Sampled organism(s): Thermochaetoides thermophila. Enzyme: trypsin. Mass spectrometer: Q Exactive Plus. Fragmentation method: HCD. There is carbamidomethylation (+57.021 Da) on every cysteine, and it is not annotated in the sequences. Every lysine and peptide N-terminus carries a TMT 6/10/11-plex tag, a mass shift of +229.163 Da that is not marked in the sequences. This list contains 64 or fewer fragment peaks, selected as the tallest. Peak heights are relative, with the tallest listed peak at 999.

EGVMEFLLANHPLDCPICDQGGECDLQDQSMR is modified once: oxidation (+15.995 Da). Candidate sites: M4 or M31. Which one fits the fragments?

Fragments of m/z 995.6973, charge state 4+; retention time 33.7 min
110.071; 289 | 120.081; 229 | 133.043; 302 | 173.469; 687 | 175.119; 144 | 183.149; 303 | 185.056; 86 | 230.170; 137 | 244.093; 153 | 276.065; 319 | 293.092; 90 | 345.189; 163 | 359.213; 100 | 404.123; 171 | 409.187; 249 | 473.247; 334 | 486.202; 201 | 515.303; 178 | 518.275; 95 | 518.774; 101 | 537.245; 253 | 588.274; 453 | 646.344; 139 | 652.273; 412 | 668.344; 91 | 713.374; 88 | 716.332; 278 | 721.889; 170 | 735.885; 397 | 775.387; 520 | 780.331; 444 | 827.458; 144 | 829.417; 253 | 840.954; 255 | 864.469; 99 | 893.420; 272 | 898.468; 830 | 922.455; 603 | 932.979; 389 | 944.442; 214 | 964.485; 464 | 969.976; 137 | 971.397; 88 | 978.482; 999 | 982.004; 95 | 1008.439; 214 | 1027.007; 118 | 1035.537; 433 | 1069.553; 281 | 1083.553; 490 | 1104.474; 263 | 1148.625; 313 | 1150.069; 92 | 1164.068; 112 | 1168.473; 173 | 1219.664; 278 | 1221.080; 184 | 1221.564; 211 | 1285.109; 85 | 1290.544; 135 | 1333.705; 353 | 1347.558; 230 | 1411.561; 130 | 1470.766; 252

EGVMEFLLANHPLDCPICDQGGECDLQDQSM(+15.99)R, modified at M31. The observation of b14 2+ at 898.468, b6 at 922.455 and b15 2+ at 978.482 is consistent with M31 and inconsistent with M4.

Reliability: high
Peak labels: [(175.119, "y1"), (409.187, "y3"), (537.245, "y4"), (652.273, "y5"), (780.331, "y6"), (893.420, "y7"), (1008.439, "y8"), (1168.473, "y9"), (1411.561, "y12"), (359.213, "b1"), (515.303, "b3"), (646.344, "b4"), (775.387, "b5"), (922.455, "b6"), (1035.537, "b7"), (1148.625, "b8"), (1219.664, "b9"), (1333.705, "b10"), (1470.766, "b11"), (735.885, "b11 2+"), (840.954, "b13 2+"), (898.468, "b14 2+"), (978.482, "b15 2+"), (1027.007, "b16 2+"), (1083.553, "b17 2+"), (1221.080, "b19 2+"), (1285.109, "b20 2+"), (345.189, "y3-CH4SO"), (473.247, "y4-CH4SO"), (588.274, "y5-CH4SO"), (716.332, "y6-CH4SO"), (829.417, "y7-CH4SO"), (944.442, "y8-CH4SO"), (1104.474, "y9-CH4SO"), (1290.544, "y11-CH4SO"), (1347.558, "y12-CH4SO"), (969.976, "b15-NH3 2+"), (244.093, "internal-DQ"), (276.065, "internal-DC"), (404.123, "internal-CDQ"), (486.202, "internal-PLDC"), (110.071, "imm. H"), (120.081, "imm. F"), (133.043, "imm. C(cam)"), (230.170, "intact tag")]